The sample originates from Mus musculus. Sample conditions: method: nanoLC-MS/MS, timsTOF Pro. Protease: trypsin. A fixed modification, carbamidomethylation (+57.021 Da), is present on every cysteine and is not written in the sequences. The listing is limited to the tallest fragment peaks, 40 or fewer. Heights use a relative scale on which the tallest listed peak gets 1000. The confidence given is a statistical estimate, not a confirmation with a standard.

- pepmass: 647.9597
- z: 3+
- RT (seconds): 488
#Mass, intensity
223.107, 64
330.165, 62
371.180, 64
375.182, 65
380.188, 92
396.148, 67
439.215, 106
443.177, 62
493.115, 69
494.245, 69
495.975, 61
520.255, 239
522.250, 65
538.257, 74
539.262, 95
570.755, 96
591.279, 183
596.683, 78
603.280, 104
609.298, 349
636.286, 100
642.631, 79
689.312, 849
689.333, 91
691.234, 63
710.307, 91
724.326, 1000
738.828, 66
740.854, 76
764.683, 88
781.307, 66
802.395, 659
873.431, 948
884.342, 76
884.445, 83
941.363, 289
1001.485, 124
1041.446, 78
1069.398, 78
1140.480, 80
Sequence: HLEASADCGQALSYYEK
Match confidence: 0.99
Theoretical neutral mass: 1940.8574 Da | Intensity explained: 72% | Neutral mass: 1940.857 Da
Marked peaks: 439.215: y3 +YEK, 689.312: y5 +SY, 802.395: y6 +L, 873.431: y7 +A, 1001.485: y8 +Q, 380.188: b3 +HLE, 538.257: b5 +AS, 609.298: b6 +A, 724.326: b7 +D, 884.342: b8 +C, 941.363: b9 +G, 1140.480: b11 +QA, 520.255: b5-H2O, 591.279: b6-H2O